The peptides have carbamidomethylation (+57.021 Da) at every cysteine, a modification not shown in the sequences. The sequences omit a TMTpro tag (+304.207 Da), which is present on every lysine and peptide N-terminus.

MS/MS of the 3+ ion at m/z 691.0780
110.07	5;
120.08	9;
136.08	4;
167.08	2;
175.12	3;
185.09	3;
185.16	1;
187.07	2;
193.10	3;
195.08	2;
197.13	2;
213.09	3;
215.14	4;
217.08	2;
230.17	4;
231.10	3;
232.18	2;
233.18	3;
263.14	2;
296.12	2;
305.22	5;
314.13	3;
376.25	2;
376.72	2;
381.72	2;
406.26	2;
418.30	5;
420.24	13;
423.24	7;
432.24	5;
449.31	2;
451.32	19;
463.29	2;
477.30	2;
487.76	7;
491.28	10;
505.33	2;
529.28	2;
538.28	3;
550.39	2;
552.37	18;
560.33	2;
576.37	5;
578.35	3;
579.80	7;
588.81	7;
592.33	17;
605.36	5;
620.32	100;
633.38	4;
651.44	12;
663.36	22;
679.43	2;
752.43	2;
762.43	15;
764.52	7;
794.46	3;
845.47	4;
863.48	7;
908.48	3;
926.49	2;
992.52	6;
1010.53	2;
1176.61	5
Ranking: {"LSAGETETTLLVTK": "99%"}
Modifications: only the fixed ones | Error: +2.5 ppm | Intensity explained: 28% | Backbone bonds with an ion: 11 of 13 | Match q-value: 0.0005 | Protein's organism: Homo sapiens | Order not fixed by the main ion series: T8-L10
Interpreted peaks: y1 at 451.32; y2 at 552.37; b5 at 762.43; y3 at 651.44; b6 at 863.48; y4 at 764.52; b7 at 992.52; tag ion at 305.22; b9-H2O at 1176.61; b3 at 576.37; b1 at 418.30; b4 at 633.38; b6-H2O at 845.47; b2 at 505.33

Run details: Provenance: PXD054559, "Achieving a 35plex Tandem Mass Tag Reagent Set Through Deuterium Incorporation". The sample material stems from Homo sapiens. Digested with trypsin. Frag. method: HCD.